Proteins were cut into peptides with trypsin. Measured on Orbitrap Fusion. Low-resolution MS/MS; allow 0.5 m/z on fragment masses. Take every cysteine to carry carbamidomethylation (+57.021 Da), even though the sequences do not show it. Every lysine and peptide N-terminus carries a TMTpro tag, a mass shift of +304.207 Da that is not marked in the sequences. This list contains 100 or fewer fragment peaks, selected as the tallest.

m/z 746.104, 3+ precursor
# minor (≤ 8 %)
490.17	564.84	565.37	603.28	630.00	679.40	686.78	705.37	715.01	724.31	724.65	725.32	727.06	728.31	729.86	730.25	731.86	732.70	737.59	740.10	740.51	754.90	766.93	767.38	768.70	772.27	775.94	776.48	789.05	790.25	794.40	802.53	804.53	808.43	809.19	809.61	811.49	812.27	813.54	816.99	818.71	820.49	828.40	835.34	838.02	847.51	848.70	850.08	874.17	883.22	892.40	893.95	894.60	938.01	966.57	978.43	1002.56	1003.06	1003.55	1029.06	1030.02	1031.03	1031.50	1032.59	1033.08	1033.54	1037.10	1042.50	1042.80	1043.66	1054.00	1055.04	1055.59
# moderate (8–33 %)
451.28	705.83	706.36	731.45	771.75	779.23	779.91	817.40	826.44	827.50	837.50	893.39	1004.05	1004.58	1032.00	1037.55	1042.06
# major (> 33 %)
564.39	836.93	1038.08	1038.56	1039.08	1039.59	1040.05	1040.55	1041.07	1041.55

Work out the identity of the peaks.
  451.28 y_1 +K
  564.39 y_2 +L
  679.40 y_3 +D
  826.44 y_4 +F
  817.40 y_8++
  978.43 b_6
  705.83 b_7++ +K
  779.91 b_8++ +F
  836.93 b_9++ +D
  893.39 b_10++ +L

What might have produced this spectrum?
GQLTCNKFDLK
Certainty: 99%

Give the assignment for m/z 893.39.
mz=893.39; ion=b_10++; description=the first 10 residues (GQLTCNKFDL), charge 2+

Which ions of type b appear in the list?
b6, b7, b8, b9 and b10.

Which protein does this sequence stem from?
Complement C3 (C3, H9EXI6), residues 1354 to 1364 (shared; other genes: 1).

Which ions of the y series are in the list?
y1, y2, y3, y4 and y8.